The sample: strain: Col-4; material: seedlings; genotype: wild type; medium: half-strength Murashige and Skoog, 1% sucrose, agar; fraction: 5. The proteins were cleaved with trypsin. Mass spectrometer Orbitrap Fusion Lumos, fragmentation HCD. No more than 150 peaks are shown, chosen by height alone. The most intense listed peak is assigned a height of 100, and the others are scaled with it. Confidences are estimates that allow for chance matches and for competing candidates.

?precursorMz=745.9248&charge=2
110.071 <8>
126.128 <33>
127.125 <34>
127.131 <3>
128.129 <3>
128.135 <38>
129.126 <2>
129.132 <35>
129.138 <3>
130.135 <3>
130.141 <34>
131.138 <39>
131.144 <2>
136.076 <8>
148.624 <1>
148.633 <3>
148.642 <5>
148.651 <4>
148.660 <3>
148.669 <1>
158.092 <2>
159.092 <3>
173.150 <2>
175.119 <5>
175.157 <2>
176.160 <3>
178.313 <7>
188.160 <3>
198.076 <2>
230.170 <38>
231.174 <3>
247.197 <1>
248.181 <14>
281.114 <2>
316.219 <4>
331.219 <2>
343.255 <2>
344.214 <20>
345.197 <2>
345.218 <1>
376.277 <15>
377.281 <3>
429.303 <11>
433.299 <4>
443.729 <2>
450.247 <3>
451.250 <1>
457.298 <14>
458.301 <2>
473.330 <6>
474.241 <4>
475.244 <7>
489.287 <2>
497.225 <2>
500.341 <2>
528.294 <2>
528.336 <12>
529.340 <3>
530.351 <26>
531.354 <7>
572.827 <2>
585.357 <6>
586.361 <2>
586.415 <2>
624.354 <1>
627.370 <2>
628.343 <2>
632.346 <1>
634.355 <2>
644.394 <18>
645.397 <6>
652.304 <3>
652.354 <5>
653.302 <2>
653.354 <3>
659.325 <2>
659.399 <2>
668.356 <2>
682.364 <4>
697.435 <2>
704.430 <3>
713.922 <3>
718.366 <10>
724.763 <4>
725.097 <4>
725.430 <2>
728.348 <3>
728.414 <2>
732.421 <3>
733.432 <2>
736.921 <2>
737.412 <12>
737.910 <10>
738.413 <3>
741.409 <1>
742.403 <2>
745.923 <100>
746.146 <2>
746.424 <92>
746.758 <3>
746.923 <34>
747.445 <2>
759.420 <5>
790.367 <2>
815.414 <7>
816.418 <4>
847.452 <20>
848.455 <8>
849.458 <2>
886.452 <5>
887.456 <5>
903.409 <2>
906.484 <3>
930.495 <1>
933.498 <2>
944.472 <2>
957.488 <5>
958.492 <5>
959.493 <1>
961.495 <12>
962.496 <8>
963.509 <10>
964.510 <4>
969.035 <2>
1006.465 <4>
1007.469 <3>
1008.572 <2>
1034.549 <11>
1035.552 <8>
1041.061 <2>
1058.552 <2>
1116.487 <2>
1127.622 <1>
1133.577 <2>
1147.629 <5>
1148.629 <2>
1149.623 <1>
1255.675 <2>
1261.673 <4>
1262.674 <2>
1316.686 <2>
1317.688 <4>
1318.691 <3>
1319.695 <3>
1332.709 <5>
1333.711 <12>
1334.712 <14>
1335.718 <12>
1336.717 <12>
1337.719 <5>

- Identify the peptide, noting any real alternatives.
  (+229.16)-NIAGFDNPGK(+229.16)
Match probability: 99%

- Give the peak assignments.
  tag reporter 126.13; tag reporter 127.13; tag reporter 127.13; tag reporter 128.13; tag reporter 128.14; tag reporter 129.13; tag reporter 129.13; tag reporter 129.14; tag reporter 130.14; tag reporter 130.14; tag reporter 131.14; tag reporter 131.14; cleaved tag 230.17; cleaved tag+i 231.17; a1 316.22; b1 344.21; b1+i 345.22; y1 376.28; y1+i 377.28; a2 429.30; y2 433.30; b2 457.30; b2+i 458.30; a3 500.34; b3 528.34; b3+i 529.34; y3 530.35; y3+i 531.35; b4 585.36; b4+i 586.36; y4-NH3 627.37; y4 644.39; y4+i 645.40; a5 704.43; b5 732.42; prec-H2O²⁺ 736.92; prec-NH3²⁺ 737.41; prec-NH3²⁺+i 737.91; prec-NH3²⁺+2i 738.41; y5-H2O 741.41; prec²⁺ 745.92; prec²⁺+i 746.42; prec²⁺+2i 746.92; y5 759.42; b6 847.45; b6+i 848.46; b6+2i 849.46; y6 906.48; a7 933.50; b7-NH3 944.47; b7 961.50; b7+i 962.50; y7 963.51; y7+i 964.51; y8 1034.55; y8+i 1035.55; b8 1058.55; y9 1147.63; y9+i 1148.63; y9+2i 1149.62

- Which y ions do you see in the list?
  y1, y2, y3, y4, y5, y6, y7, y8 and y9.

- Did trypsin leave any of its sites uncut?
  None.

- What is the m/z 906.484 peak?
  The peak at m/z 906.484 is the ion y6, which here means the last 6 residues (FDNPGK), charge 1+.